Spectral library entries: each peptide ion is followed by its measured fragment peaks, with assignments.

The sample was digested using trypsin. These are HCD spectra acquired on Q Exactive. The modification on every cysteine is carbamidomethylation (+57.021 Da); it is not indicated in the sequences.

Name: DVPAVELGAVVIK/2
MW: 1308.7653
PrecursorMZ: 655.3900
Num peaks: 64
120.081 27
127.086 9
129.103 18 y1-18
130.086 13 y1-17
136.076 6
141.102 49
142.086 5
143.118 10
147.113 21 y1
155.081 5
169.097 100
171.113 5
175.119 10
183.113 4
187.108 36 a2
205.096 4
212.102 4
215.103 7 b2
215.139 4
220.513 4
228.135 9 GAV internal
229.118 6
240.171 4
246.124 4
249.160 4
260.197 19 y2
268.166 33 VPA internal
300.157 4 AVE internal
312.155 6 b3
313.225 4
327.203 10 GAVV internal
341.219 8 LGAV internal
359.264 15 y3
369.212 4
383.193 9 b4
397.209 25 PAVE internal
440.292 6
458.336 7 y4
461.247 4
470.260 10
510.296 7 PAVEL internal
518.269 9
529.371 4 y5
548.344 13 y11^2
569.329 12
570.339 4
586.394 31 y6
638.352 11
665.338 4
669.411 4
699.478 25 y7
722.361 9
737.420 10
810.512 6 y8-18
819.413 8
824.391 5
828.519 32 y8
836.487 7
876.436 4
909.406 7
927.586 36 y9
994.499 5
998.621 25 y10
1095.684 14 y11
Probability: 99%

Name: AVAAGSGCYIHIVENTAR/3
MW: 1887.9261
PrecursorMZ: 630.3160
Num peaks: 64
120.081 12
126.091 8
129.102 10
133.043 5 C(cam) immonium
136.076 10 Y immonium
143.082 13 AA internal
143.118 100 a2
147.113 6
158.092 6 y1-17
169.133 6
171.099 4
171.113 65 b2
175.119 21 y1
181.061 6
183.149 6
185.165 6
197.128 12
199.071 4
200.102 5 AAG internal
211.144 5
215.139 5
217.082 25
218.060 4 GC internal
223.156 5 IH-28 internal
242.150 36 b3
245.077 25
249.123 9
251.150 6 IH internal
277.118 4
286.141 4
305.091 4 SGC internal
347.229 5
356.108 4
374.120 24
458.273 17
461.246 15 y4
470.254 10 y8^2
517.335 8
590.287 14 y5
628.381 14
632.362 7
689.357 39 y6
703.396 12
716.407 4
717.356 4
760.371 6 y13^2
774.435 31
775.318 4
788.878 11 y14^2
798.484 11
802.443 29 y7
824.403 9 y15^2
844.473 4
859.923 8 y16^2
887.528 12
911.569 6
917.395 5
939.500 69 y8
949.494 6
957.573 6
982.611 5
1016.575 4
1052.583 17 y9
1215.650 6 y10
Probability: 99%

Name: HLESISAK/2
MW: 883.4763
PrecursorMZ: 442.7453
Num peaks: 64
120.081 18
129.103 100 y1-18
130.087 62 y1-17
136.076 41
138.066 5
140.143 6
143.117 6
147.113 60 y1
155.071 8
155.118 5
159.076 4 SA internal
166.061 4
167.055 4
173.129 15
175.119 10
178.134 18
183.149 11
184.170 7
199.072 4
200.140 9 y2-18
201.123 9 y2-17
206.128 5
218.150 35 y2
221.085 8
223.155 62 a2
225.097 4
234.124 9
239.095 16
243.133 6 LE internal
251.103 6
251.150 55 b2
252.151 6
270.144 4
279.098 8
304.160 5
305.183 25 y3
312.156 9 LES-18 internal
326.169 4
330.166 7 LES internal
342.246 11
362.183 20 b3-18
378.167 8
380.194 7 b3
381.219 8
418.264 4 y4
435.224 5
449.214 12 b4-18
467.225 18 b4
475.228 4
482.261 5
505.299 8 y5
544.280 11
552.314 6
562.300 9 b5-18
600.344 6
614.305 5
616.327 6 y6-18
623.253 9
634.343 22 y6
649.331 13 b6-18
659.301 15
667.344 8 b6
747.424 18 y7
758.372 13
Probability: 99%